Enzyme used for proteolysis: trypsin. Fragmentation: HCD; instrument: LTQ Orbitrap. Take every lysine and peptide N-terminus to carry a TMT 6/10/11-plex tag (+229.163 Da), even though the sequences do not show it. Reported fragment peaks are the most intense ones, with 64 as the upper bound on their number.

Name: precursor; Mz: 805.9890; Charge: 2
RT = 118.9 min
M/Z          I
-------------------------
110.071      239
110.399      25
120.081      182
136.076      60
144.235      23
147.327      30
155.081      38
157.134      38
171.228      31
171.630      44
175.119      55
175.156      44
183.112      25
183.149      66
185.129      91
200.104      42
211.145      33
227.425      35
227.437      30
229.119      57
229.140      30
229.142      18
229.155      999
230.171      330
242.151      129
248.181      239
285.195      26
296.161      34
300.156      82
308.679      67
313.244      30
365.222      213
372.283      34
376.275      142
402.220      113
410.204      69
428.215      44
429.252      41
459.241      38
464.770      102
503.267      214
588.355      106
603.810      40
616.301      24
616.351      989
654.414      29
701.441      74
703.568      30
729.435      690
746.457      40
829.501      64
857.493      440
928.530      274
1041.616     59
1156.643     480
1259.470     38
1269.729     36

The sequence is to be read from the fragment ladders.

Precursor neutral mass is 1609.963 Da (m/z 805.9890, charge state 2+).

b series, reading in from the N-terminus, initial value a proton (1.007):
b2 402.220: +401.213 = a gap that may be D + G, after taking off the terminal +229.16 (this step gives no order)
b3 503.267: +101.047 = T
b4 616.351: +113.084 = L/I
b5 729.435: +113.084 = L/I
b6 857.493: +128.058 = Q
b7 928.530: +71.037 = A
b8 1041.616: +113.086 = L/I
b9 1156.643: +115.027 = D
b10 1269.729: +113.086 = L/I
Spacing between the final b ion and MH+ minus water: 323.23 = unidentified residues

Reading, N- to C-terminus: (401.213 Da)TLLQALDL(323.23 Da) (unresolved stretches are given as masses). Read L as L or I.

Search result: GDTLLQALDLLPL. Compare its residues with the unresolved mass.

Gap 401.213 -> [TMT6plex]-GD (401.211)
Gap 323.23 -> LPL (323.221)
Total: 1609.949 Da calculated, 1609.963 Da from the precursor.

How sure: 0.90
Assigned peaks: 229.155: y2; 616.351: b4; 729.435: b5; 1156.643: b9; 857.493: b6; 230.171: tag ion; 928.530: b7; 503.267: b3; 242.151: LQ internal; 402.220: b2; 588.355: a4; 185.129: AL internal; 300.156: ALD internal; 701.441: a5; 829.501: a6; 1041.616: b8; 229.119: LD internal; 428.215: QALD internal; 200.104: QA internal; 157.134: AL-28 internal; 1269.729: b10; 211.145: y2-18